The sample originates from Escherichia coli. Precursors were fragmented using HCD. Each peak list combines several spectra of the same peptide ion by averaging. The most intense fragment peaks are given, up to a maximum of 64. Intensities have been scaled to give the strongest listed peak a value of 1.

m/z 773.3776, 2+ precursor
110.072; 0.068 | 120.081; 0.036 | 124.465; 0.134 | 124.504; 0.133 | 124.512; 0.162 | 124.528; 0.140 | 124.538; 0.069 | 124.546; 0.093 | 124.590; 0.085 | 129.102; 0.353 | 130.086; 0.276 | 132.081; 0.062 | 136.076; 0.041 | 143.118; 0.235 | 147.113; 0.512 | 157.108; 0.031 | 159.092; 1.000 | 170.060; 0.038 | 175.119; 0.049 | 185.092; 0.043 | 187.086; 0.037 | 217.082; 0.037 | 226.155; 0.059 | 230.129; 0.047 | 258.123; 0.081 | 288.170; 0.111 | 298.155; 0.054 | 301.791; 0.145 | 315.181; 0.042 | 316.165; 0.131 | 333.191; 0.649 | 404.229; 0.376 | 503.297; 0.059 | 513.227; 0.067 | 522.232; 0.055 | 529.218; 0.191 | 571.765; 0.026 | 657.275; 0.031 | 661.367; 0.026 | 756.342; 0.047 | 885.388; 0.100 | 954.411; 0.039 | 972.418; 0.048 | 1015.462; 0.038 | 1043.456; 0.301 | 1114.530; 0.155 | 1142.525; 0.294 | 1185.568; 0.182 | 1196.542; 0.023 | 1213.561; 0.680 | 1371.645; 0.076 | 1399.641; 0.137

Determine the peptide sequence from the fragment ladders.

The neutral mass of the precursor (m/z 773.3776, 2+) is 1544.741 Da.

Reading from the C-terminal end, the y series starts at water plus a proton (19.018):
y1 147.113: +128.095 = K
y2 333.191: +186.078 = W
y3 404.229: +71.038 = A
y4 503.297: +99.068 = V
y6 661.367: +158.070 = possibly A + S, or G + T (order not shown)
Remainder from the last y ion to MH+: 884.38 = unidentified residues

b series, read from the N-terminus, beginning at a proton (1.007):
b 529.218: +528.211 = unidentified residues
b 657.275: +128.057 = Q
b 756.342: +99.067 = V
b 885.388: +129.046 = E
b 972.418: +87.030 = S
b 1043.456: +71.038 = A
b 1142.525: +99.069 = V
b 1213.561: +71.036 = A
b 1399.641: +186.080 = W
MH+ less water exceeds the last b ion by 128.10, corresponding to K

Result: <528.211>QVESAVAWK, incomplete where a mass is shown.

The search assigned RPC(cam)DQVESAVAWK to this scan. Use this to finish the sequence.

RPC(cam)D accounts for the 528.211 gap (calc. 528.211).
Total: 1544.741 Da calculated, 1544.741 Da from the precursor.

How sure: 99%
Labelled peaks: imm W 159.09, b11 1213.56, y2 333.19, y1 147.11, y3 404.23, y1-H2O 129.10, b9 1043.46, b10 1142.53, y1-NH3 130.09, b4 529.22, a11 1185.57, a10 1114.53, b12 1399.64, y2-NH3 316.17, b7 885.39, internal AW 258.12, y12-H2O 1371.65, b9-H2O^2 513.23, y4 503.30, b9^2 522.23, b8 972.42, internal AW-CO 230.13, b6 756.34, y2-H2O 315.18, b8-H2O 954.41, a9 1015.46, internal ES 217.08, b5 657.28, b10^2 571.77, y6 661.37, b11-NH3 1196.54